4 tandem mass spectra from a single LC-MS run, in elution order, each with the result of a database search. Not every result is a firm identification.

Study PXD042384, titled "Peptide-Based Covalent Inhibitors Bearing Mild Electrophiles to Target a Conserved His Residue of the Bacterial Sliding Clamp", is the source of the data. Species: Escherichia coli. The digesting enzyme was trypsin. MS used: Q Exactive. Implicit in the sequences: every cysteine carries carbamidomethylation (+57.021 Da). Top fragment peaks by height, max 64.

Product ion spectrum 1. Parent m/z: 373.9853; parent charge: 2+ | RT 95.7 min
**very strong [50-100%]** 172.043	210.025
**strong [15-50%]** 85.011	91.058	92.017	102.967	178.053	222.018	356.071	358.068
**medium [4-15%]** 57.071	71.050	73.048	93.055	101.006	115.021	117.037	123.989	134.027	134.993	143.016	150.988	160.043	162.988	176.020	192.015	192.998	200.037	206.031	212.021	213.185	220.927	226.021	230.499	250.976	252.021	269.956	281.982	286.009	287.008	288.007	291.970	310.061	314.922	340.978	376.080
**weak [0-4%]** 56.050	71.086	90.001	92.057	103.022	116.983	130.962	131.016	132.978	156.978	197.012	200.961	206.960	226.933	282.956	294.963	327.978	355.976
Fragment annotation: -
Putative IDs: unassigned

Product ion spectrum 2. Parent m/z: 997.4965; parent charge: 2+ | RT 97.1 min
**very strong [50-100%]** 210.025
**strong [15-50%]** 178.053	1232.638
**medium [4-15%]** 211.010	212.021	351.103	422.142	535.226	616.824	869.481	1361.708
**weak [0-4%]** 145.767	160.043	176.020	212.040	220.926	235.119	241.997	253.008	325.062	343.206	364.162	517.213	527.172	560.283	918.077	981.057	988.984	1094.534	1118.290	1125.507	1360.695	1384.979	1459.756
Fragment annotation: -
Putative IDs: no confident match

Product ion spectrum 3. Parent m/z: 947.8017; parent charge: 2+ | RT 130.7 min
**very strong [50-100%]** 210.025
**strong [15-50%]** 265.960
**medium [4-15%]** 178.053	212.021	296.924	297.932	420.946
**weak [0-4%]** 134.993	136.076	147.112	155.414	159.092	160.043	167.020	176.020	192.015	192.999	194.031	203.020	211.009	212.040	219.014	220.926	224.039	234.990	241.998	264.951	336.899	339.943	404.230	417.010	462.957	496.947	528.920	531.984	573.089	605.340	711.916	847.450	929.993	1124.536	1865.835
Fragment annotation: -
Putative IDs: unidentified

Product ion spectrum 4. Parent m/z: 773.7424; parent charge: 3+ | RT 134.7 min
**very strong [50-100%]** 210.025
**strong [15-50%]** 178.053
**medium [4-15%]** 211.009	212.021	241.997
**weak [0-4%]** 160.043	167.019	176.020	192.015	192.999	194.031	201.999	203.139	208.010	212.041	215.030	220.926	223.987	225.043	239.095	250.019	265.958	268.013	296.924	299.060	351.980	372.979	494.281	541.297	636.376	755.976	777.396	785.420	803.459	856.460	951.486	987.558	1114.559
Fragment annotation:
y2 203.139
y9++ 494.281
y7 803.459
b9 951.486
y9 987.558
b10 1114.559
Putative IDs:
1. FTKPVTGGYYFAPSLDKLMAL, probability 0.85
Modifications: none
Calculated monoisotopic mass: 2318.2021 Da
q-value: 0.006